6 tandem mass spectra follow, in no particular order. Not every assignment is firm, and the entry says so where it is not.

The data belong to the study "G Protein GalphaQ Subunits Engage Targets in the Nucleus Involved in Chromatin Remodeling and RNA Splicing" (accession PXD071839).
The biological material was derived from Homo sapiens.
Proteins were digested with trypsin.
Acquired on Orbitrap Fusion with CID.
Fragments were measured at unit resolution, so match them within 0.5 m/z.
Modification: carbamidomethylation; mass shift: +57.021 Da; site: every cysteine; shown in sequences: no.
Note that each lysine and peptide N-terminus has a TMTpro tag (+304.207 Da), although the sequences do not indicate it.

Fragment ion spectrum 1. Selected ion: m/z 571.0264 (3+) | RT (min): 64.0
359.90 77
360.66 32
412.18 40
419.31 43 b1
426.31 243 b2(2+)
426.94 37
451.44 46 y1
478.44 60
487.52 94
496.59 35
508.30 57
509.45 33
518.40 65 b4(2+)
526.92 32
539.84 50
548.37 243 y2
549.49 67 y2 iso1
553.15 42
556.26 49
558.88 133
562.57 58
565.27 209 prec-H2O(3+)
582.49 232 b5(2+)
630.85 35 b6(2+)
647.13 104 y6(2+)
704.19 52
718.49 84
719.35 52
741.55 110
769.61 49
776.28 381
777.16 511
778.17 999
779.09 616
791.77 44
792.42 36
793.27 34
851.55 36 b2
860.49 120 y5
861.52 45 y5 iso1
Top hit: NKPSQPK
Reliability: very likely
Runners-up: none found
PTMs: only the fixed ones; Calculated monoisotopic mass: 1710.0610 Da; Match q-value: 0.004

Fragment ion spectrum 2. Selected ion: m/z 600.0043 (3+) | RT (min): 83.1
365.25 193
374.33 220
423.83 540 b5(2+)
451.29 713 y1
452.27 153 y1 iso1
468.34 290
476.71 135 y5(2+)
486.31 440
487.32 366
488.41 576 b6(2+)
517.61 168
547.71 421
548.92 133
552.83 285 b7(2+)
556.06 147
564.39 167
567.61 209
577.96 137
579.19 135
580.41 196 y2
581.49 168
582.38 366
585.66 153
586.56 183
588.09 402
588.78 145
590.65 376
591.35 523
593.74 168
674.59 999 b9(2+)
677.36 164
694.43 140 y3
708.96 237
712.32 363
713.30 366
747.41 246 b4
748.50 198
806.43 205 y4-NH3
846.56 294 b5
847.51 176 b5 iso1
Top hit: NQSLVEENEK
Reliability: near certain
Runners-up: none found
PTMs: only the fixed ones; Calculated monoisotopic mass: 1796.9765 Da; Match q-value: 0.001

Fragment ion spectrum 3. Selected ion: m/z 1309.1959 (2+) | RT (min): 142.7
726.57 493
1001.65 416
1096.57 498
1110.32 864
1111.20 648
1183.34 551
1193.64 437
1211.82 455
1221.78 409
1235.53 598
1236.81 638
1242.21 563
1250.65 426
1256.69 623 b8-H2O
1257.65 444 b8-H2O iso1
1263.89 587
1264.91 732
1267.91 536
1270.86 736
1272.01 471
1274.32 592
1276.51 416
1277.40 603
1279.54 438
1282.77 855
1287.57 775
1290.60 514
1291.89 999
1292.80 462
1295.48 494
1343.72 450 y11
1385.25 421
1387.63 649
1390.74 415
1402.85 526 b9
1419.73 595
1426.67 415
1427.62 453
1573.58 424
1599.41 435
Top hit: EQELQQTLQQEQSVLDQLR
Reliability: toss-up
Runners-up: none found

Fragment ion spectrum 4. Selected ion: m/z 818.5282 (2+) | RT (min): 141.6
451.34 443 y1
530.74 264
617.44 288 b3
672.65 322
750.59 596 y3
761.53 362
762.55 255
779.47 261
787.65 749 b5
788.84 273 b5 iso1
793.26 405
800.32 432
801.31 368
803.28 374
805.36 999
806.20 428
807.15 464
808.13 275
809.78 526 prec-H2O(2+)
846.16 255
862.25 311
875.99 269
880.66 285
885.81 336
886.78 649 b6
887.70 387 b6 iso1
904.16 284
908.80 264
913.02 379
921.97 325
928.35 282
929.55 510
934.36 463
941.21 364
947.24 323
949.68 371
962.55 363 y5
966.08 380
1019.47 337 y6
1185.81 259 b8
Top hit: ALQGLVWLK
Reliability: near certain
Runners-up: none found
PTMs: only the fixed ones; Calculated monoisotopic mass: 1635.0369 Da; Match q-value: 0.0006

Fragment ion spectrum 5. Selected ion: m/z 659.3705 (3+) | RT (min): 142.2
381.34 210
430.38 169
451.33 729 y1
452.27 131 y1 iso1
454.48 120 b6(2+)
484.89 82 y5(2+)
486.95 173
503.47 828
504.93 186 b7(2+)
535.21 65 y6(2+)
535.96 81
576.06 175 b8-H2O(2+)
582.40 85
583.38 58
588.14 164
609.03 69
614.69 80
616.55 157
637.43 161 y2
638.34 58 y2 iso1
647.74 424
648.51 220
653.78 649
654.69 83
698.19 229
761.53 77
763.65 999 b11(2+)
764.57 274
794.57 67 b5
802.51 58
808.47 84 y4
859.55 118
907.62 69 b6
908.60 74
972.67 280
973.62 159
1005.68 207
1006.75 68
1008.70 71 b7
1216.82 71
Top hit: ALSAFLTCGNWK
Reliability: near certain
Runners-up: none found
PTMs: only the fixed ones; Calculated monoisotopic mass: 1975.0846 Da; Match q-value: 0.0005

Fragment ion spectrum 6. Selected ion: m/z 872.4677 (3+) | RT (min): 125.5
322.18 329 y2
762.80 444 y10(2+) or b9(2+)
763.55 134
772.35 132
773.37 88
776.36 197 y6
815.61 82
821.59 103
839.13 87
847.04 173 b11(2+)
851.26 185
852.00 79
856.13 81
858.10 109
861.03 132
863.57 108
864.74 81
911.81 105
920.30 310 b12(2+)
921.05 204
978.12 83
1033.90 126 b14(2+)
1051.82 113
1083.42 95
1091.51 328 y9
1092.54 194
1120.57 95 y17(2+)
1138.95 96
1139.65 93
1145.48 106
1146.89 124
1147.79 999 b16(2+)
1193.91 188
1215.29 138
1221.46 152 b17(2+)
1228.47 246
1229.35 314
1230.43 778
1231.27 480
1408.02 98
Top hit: AASLGCNNKPAFPELDFR
Reliability: near certain
Runners-up: none found
PTMs: only the fixed ones; Calculated monoisotopic mass: 2614.3823 Da; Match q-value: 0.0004